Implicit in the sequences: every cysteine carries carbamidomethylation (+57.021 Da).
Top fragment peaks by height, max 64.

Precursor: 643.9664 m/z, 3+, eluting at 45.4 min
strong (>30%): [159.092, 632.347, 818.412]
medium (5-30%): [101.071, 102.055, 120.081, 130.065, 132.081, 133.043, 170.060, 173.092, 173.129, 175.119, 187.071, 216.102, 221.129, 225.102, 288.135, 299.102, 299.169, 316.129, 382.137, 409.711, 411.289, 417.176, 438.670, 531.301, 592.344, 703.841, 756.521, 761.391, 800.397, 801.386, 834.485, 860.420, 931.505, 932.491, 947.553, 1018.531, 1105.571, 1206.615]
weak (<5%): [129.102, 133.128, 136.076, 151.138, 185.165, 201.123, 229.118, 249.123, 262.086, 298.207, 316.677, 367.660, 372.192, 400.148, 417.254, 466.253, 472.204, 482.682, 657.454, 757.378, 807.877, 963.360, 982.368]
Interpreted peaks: 417.254 [y3]; 531.301 [y4]; 632.347 [y5]; 316.677 [y5++]; 761.391 [y6]; 818.412 [y7]; 409.711 [y7++]; 931.505 [y8]; 466.253 [y8++]; 1018.531 [y9]; 1105.571 [y10]; 1206.615 [y11]; 807.877 [y14++]; 316.129 [b2]; 417.176 [b3]; 372.192 [y6-H2O++]; 800.397 [y7-H2O]; 801.386 [y7-NH3]; 288.135 [a2]; 173.129 [int. SL-CO]; 187.071 [int. GE]; 201.123 [int. SL]; 221.129 [int. TF-CO]; 249.123 [int. TF]; 262.086 [int. CT]; 102.055 [immonium E]; 120.081 [immonium F]; 133.043 [immonium C(cam)]; 159.092 [immonium W]
Best hit: WETFCTSSLGETNKRN (0.99)
Modifications: only the fixed ones; Theoretical neutral mass: 1928.8687 Da; Error: +4.5 ppm; Matched intensity: 62%; Taxon: Homo sapiens

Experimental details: Sample: Homo sapiens. Experimental condition: extract: diGly (K-epsilon-GG) ubiquitin remnant enrichment; method: triplex SILAC (light/medium/heavy), basic reversed-phase fractionation, Q Exactive; silac mix: light DMSO, medium lenalidomide 1 uM, heavy lenalidomide 10 uM; fraction: 2. The peptide ions were fragmented by HCD.